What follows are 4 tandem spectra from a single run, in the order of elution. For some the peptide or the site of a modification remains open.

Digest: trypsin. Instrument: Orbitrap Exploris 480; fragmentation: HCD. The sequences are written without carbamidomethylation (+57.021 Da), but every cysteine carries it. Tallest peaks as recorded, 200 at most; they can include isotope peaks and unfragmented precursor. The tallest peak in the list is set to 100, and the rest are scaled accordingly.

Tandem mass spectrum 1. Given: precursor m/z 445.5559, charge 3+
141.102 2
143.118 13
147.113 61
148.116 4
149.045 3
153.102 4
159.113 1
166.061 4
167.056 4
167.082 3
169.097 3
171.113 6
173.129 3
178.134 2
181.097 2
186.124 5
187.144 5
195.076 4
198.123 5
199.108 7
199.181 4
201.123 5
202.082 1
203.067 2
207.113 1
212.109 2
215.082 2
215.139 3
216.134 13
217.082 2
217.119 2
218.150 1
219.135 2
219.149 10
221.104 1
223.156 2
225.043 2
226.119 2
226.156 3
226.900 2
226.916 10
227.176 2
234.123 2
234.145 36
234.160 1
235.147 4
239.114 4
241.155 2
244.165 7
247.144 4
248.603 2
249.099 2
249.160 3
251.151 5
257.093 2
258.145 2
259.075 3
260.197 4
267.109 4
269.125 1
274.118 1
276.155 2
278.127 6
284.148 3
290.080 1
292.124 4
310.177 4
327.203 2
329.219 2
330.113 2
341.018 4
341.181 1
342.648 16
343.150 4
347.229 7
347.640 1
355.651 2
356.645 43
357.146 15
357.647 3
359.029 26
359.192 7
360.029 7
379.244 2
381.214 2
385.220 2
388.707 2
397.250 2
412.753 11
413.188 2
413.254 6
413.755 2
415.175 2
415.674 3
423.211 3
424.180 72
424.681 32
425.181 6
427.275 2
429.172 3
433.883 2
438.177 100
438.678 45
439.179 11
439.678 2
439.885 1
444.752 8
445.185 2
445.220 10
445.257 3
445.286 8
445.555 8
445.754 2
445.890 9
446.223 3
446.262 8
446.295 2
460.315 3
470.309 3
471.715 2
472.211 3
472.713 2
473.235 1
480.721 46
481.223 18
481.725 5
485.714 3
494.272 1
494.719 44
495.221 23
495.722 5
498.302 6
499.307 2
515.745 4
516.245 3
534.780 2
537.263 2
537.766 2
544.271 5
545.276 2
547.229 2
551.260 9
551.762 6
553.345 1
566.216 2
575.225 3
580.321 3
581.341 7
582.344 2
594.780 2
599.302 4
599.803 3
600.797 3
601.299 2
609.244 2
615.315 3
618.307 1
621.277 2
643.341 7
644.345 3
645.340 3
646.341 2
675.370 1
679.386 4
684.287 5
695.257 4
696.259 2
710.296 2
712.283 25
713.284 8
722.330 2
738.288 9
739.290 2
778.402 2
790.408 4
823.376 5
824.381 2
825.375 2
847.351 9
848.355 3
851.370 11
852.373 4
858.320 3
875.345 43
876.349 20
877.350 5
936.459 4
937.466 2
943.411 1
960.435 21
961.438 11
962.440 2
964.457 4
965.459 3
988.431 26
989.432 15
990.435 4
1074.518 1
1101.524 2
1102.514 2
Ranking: unidentified

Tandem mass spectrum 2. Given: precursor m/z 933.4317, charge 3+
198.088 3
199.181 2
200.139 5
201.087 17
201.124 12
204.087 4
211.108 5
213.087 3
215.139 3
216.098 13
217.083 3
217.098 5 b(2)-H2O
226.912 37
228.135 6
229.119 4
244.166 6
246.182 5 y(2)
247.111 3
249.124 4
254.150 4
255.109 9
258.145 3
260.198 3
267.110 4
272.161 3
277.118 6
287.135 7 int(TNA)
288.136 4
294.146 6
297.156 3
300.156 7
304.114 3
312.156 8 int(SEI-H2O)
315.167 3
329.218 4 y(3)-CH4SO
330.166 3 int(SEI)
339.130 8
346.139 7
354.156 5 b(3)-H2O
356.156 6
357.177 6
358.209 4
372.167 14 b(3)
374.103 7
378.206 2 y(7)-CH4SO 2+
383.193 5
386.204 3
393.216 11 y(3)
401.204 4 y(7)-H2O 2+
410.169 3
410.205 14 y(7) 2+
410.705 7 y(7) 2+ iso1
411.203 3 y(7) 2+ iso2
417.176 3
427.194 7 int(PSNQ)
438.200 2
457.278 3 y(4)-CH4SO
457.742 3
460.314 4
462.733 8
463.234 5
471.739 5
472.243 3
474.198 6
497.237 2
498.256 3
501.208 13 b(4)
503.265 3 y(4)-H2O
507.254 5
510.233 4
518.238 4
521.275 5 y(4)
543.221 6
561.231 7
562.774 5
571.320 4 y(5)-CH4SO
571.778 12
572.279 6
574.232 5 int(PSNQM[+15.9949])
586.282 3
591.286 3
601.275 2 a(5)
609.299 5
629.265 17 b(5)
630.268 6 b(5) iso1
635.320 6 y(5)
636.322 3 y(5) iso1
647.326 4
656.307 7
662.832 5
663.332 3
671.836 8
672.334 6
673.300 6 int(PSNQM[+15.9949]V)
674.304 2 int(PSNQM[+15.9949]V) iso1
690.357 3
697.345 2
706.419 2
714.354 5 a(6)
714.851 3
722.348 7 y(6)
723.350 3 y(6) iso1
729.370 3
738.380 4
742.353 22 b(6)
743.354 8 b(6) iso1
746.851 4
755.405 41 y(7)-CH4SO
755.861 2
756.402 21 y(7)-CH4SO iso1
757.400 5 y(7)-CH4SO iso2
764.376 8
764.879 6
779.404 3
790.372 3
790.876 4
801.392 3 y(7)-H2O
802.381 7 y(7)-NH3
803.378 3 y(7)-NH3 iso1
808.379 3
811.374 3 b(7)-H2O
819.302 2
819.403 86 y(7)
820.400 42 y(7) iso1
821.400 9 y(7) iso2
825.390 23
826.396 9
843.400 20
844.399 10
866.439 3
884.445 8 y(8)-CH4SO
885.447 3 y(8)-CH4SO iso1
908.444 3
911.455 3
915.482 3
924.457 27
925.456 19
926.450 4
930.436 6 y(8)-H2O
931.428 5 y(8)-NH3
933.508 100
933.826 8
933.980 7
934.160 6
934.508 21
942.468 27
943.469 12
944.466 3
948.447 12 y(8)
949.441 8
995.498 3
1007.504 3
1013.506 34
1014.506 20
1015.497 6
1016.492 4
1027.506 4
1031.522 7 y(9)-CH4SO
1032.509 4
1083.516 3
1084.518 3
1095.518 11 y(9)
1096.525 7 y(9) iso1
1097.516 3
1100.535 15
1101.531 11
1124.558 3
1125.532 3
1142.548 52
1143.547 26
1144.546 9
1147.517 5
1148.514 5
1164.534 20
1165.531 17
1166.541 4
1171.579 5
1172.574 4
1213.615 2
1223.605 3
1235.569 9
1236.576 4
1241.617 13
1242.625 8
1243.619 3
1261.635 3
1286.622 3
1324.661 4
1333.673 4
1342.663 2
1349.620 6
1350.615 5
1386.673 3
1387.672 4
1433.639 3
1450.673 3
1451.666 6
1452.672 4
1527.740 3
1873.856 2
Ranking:
1) AYHEQLSVSEITNACFEPSNQM[+15.9949]VK | 99%

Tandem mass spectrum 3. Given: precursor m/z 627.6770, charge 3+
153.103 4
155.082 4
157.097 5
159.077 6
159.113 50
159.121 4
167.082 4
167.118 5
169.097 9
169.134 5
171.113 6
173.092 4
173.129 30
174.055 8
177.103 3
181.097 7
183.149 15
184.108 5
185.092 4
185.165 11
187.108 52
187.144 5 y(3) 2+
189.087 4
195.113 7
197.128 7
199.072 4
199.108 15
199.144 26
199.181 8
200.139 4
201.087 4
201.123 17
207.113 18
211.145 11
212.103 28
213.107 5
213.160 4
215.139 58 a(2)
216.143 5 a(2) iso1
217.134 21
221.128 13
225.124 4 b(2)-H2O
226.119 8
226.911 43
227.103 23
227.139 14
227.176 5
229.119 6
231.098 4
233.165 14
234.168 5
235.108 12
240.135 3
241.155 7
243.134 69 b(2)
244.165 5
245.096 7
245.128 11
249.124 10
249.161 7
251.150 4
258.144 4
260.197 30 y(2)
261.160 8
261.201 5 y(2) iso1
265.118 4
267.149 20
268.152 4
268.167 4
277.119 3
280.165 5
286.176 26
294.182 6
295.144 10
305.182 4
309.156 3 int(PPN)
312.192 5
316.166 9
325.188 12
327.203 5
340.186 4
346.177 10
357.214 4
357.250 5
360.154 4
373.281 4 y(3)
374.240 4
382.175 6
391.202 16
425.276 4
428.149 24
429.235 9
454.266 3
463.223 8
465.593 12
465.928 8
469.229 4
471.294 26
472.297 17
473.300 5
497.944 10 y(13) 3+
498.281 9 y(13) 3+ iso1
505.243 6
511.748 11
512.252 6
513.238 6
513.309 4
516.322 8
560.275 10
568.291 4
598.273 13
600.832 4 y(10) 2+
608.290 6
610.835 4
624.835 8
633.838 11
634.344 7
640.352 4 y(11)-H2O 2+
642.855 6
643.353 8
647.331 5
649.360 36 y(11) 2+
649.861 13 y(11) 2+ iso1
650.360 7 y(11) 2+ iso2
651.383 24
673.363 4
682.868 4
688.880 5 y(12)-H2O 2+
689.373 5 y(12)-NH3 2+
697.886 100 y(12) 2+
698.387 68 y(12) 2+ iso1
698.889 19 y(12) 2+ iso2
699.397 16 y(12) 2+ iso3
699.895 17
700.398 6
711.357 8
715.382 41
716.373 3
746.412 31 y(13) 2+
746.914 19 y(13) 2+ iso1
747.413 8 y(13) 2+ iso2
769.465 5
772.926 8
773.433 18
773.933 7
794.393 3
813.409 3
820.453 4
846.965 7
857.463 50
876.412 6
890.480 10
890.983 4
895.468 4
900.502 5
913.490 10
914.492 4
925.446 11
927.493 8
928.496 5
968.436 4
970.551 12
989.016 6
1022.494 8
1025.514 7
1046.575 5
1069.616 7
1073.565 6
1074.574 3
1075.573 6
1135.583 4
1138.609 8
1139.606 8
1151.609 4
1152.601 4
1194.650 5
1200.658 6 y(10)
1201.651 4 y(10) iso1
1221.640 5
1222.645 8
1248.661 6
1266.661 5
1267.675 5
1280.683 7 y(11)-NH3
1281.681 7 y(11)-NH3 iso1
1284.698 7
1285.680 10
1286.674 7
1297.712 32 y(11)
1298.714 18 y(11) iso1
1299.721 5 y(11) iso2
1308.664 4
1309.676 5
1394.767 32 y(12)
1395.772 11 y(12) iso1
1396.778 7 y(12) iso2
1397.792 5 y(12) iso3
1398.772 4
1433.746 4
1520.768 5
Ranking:
1) IEFPPPNEEARLDILK | 85%
2) another sequence or form | 15%

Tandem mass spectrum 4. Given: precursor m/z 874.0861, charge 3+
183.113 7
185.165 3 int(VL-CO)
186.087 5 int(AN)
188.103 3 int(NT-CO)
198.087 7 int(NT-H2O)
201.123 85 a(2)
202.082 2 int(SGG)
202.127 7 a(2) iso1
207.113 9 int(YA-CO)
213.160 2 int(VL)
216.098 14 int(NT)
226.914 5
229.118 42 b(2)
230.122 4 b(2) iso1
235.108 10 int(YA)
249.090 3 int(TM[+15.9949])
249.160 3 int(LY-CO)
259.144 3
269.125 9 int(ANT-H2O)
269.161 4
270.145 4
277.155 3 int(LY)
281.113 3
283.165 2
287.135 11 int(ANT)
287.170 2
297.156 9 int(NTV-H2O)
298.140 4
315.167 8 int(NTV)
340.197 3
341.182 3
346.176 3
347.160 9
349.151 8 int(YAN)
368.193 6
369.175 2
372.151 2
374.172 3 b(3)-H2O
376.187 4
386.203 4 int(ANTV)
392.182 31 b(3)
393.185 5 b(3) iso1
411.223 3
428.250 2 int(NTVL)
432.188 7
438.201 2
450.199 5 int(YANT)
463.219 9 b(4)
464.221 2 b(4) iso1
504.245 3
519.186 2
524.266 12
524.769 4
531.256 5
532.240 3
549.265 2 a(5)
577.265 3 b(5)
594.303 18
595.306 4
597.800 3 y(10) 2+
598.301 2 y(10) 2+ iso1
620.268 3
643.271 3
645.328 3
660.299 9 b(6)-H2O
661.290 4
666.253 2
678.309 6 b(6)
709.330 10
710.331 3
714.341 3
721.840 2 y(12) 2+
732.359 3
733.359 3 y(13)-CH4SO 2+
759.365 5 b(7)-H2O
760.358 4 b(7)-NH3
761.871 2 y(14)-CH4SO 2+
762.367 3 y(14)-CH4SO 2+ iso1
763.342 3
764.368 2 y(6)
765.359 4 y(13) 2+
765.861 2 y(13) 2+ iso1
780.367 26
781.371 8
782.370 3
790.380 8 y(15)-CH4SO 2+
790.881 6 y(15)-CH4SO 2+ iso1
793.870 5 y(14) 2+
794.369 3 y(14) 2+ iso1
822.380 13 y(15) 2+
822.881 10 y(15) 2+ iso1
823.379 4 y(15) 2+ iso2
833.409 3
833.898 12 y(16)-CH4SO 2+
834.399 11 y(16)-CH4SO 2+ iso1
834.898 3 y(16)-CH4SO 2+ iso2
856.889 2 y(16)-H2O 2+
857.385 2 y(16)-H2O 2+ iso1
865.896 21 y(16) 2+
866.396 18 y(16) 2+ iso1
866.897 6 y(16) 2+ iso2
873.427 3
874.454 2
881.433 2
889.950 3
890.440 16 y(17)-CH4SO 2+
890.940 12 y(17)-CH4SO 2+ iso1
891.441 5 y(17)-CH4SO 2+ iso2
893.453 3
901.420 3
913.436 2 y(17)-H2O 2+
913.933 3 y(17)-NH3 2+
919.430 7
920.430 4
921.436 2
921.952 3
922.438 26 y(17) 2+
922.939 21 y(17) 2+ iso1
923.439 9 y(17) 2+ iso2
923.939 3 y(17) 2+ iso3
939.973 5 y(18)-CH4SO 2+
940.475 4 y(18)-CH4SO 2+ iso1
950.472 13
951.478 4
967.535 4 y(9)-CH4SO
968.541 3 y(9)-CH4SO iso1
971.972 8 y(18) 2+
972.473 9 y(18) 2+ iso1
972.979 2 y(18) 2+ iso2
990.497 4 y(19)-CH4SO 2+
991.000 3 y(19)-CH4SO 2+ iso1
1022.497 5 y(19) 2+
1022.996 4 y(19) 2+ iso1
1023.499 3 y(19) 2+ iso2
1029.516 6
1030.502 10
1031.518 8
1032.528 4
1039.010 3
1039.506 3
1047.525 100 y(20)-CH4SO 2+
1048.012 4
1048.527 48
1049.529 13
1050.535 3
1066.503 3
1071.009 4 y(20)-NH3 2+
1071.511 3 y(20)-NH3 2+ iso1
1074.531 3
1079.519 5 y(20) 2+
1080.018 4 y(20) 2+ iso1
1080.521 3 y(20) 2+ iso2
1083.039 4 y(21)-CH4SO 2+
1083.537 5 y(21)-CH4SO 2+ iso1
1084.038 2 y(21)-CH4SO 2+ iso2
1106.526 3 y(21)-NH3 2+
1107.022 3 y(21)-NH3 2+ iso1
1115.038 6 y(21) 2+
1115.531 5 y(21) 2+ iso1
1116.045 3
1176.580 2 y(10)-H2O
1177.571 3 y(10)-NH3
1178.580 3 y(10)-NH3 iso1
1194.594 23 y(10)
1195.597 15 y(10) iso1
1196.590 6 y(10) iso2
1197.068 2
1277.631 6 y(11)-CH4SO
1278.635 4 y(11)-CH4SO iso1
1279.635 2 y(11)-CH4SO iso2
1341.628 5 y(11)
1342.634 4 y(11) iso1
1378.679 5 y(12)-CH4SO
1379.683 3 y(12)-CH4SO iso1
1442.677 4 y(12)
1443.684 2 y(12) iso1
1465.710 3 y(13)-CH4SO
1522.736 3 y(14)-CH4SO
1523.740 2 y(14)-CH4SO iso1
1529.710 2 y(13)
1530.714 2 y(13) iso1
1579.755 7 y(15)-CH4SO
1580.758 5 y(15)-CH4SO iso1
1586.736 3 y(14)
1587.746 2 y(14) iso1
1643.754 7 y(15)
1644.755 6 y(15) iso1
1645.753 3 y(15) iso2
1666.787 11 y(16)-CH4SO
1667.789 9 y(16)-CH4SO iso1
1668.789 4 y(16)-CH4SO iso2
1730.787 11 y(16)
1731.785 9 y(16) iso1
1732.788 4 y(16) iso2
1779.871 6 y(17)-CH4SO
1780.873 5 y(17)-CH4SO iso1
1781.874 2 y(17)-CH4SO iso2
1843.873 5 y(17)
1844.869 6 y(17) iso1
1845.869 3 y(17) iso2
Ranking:
1) DLYANTVLSGGSTM[+15.9949]YPGIADRM[+15.9949]QK | 55%
2) DLYANTVLSGGSTMYP[+15.9949]GIADRM[+15.9949]QK | 45%